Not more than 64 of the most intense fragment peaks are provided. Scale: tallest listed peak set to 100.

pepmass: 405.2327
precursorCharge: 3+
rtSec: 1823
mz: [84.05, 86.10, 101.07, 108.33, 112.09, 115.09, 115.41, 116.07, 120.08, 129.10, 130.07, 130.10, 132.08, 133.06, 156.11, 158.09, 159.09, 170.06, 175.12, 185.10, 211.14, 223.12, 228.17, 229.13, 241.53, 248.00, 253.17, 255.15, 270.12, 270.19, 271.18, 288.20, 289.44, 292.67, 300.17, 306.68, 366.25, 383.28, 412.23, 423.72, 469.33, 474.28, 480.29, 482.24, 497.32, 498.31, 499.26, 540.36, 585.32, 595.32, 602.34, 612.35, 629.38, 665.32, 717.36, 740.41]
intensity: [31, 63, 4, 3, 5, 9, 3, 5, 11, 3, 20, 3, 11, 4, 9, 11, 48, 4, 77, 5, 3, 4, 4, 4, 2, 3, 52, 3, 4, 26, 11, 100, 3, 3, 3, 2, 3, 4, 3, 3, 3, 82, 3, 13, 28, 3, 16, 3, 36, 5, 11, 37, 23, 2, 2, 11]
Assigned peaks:
* 175.12 = y1+
* 288.20 = y2+
* 474.28 = y3+
* 602.34 = y4+
* 717.36 = y5+
* 270.19 = b2+
* 383.28 = b3+
* 497.32 = b4+
* 612.35 = b5+
* 306.68 = b5++
* 740.41 = b6+
* 158.09 = y1-NH3+
* 271.18 = y2-NH3+
* 229.13 = y3-NH3++
* 585.32 = y4-NH3+
* 253.17 = b2-NH3+
* 366.25 = b3-NH3+
* 480.29 = b4-NH3+
* 595.32 = b5-NH3+
* 469.33 = a4+
* 300.17 = internal WL
* 499.26 = internal RLND
* 84.05 = imm(Q-NH3)
* 86.10 = imm(L/I)
* 101.07 = imm(Q)
* 112.09 = imm(R-NH3)
* 159.09 = imm(W)
Plausible peptides:
1) IRLNDQWLR | 0.99
Molecular formula: C54H88N18O14
Calculated monoisotopic mass: 1212.6727 Da
Mass error: +2.9 ppm
Bond coverage: 7 of 8
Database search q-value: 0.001
Precursor neutral mass: 1212.676 Da

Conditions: The sample was digested using trypsin. Acquired on Q Exactive HF with HCD.